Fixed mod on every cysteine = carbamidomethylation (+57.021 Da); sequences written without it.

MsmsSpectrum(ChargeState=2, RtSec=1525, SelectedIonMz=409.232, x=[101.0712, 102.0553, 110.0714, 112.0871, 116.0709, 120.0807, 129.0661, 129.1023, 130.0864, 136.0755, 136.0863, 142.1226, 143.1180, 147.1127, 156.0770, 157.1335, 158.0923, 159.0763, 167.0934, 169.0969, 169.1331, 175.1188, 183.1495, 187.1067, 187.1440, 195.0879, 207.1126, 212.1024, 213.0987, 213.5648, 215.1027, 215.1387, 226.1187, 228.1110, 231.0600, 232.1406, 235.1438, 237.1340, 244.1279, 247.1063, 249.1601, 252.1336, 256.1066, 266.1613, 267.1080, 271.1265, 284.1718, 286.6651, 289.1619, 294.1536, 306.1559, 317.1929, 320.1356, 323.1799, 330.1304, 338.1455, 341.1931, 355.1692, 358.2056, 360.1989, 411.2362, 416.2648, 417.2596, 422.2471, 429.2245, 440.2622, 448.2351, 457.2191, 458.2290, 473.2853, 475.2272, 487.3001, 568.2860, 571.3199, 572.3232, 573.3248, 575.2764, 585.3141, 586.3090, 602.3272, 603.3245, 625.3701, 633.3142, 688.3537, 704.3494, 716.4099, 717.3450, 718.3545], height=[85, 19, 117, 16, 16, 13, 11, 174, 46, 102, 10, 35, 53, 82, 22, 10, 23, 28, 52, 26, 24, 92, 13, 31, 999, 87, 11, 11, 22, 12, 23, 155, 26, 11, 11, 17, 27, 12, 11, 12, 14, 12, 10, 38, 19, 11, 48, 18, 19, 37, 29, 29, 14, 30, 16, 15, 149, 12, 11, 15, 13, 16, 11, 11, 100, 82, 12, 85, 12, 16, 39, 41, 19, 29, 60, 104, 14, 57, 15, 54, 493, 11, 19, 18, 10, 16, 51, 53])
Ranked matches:
1. TIYVGHK | 99%
PTMs: none; Formula: C38H60N10O10; Theoretical neutral mass: 816.4494 Da; Intensity explained: 61%; Bond coverage: 6 of 6; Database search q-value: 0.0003; Precursor neutral mass: 816.449 Da; Order not fixed by the main ion series: none
What each peak is: 110.0714 is imm. H; 129.1023 is y1-H2O; 130.0864 is y1-NH3; 136.0755 is imm. Y; 147.1127 is y1; 167.0934 is int GH-CO; 187.1440 is a2; 195.0879 is int GH; 215.1387 is b2; 266.1613 is y2-H2O; 284.1718 is y2; 294.1536 is int VGH; 323.1799 is y3-H2O; 341.1931 is y3; 440.2622 is y4; 457.2191 is int YVGH; 603.3245 is y5; 716.4099 is y6
Another precursor seems to contribute: VDDAVAAR, 2+, precursor 408.71. Ions: 175.1188 is y1; 215.1027 is b2; 317.1929 is y3; 330.1304 is b3; 416.2648 is y4; 487.3001 is y5; 602.3272 is y6

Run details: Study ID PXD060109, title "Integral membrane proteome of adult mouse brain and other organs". Organism: Mus musculus. Sample details: genotype: wild type; material: kidney; extract: integral membrane fraction (carbonate-extracted); time: adult. The sample was digested using trypsin.